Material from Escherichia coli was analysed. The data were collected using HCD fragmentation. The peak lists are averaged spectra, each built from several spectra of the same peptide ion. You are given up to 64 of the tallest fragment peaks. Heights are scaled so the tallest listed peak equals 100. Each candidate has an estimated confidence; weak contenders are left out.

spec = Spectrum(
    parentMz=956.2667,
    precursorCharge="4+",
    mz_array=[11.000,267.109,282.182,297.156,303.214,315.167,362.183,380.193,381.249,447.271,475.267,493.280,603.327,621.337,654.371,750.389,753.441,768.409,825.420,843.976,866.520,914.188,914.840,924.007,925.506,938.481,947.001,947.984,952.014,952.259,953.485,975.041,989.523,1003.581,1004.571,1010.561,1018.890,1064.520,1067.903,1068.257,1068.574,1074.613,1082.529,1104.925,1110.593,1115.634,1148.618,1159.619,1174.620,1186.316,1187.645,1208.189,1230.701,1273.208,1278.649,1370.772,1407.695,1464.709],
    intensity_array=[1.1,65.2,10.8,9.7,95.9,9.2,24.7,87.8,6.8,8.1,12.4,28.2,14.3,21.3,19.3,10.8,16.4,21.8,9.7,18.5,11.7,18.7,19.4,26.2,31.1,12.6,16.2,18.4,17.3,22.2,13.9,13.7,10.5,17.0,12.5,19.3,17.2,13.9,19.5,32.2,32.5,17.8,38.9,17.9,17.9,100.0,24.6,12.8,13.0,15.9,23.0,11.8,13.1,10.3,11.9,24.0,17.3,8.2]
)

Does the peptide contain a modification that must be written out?
The answer is no.

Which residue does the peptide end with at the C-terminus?
Arginine, written R.

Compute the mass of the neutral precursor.
3821.038 Da [(m/z − 1.00728) × 4].

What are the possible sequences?
EHLIQFGGAEPVEGKPIAVYGAGTGLGVAHLVHVDKR
P(correct): 99%

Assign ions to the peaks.
- b2, 267.109
- internal PIA, 282.182
- internal EGK-H2O, 297.156
- y2, 303.214
- internal EGK, 315.167
- b3-H2O, 362.183
- b3, 380.193
- internal PIAV, 381.249
- b4-H2O, 475.267
- b4, 493.280
- b5-H2O, 603.327
- b5, 621.337
- y5, 654.371
- b6-H2O, 750.389
- y6, 753.441
- b6, 768.409
- b7, 825.420
- y17(2+), 843.976
- y7, 866.520
- y27(3+), 914.188
- y36(4+), 924.007
- y18(2+), 925.506
- precursor-NH3(4+), 952.014
- precursor-NH3(4+) 13C, 952.259
- b9, 953.485
- y19(2+), 975.041
- y8, 1003.581
- y8 13C, 1004.571
- y20(2+), 1010.561
- y31(3+), 1018.890
- b10-H2O, 1064.520
- y32(3+), 1067.903
- b20(2+), 1068.574
- y9, 1074.613
- b10, 1082.529
- y33(3+), 1110.593
- y22(2+), 1115.634
- y24(2+), 1208.189
- y11, 1230.701
- b12, 1278.649
- y27(2+), 1370.772
- b13, 1407.695
- b14, 1464.709